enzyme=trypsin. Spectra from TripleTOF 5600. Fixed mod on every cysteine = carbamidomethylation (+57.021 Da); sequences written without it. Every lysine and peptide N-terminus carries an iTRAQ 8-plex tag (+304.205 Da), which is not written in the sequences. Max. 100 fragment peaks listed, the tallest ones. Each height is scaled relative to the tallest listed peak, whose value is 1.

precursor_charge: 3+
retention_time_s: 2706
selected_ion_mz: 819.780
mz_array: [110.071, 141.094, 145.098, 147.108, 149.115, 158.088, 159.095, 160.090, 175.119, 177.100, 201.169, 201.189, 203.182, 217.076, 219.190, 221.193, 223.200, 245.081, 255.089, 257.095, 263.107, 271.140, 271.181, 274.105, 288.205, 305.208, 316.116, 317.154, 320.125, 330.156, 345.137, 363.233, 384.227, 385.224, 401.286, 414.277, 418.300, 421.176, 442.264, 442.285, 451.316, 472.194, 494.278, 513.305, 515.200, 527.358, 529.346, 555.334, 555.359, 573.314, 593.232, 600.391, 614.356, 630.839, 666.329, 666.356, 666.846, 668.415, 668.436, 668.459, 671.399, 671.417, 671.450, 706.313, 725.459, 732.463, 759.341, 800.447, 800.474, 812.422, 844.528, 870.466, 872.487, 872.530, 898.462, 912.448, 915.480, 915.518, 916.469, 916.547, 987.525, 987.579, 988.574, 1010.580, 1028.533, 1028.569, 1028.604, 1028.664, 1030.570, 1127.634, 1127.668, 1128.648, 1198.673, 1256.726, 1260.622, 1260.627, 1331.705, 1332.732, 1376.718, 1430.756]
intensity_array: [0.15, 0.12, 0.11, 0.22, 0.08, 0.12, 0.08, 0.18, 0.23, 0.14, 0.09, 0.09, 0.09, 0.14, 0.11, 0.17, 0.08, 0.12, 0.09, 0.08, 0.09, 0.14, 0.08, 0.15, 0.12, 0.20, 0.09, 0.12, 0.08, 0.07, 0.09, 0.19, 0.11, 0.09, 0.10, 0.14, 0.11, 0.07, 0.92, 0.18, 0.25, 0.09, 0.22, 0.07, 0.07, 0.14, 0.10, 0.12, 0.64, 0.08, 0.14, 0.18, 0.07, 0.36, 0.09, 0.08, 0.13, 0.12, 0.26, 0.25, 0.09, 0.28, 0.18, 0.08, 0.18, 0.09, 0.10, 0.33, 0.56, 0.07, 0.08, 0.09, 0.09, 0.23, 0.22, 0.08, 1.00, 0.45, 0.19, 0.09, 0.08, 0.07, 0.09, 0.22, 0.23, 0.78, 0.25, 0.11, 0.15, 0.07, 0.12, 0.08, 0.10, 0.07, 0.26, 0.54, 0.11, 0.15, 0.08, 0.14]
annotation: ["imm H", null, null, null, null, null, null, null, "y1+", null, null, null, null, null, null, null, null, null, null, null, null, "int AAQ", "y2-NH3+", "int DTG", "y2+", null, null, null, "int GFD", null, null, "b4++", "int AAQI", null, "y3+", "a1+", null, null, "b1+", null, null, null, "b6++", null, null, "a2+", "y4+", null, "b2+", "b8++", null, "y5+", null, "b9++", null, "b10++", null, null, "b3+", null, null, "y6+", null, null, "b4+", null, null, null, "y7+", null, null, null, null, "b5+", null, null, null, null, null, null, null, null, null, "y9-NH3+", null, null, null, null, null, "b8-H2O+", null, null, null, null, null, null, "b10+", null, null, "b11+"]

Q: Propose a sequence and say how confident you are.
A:
* HILGFDTGDAVLNEAAQILR (prob. 0.99)

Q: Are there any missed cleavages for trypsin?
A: No site was missed.

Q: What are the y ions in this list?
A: y1, y2, y3, y4, y5, y6 and y7.

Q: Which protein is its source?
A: RNA transcription, translation and transport factor protein (RTRAF, Q9CQE8), residues 186 to 205.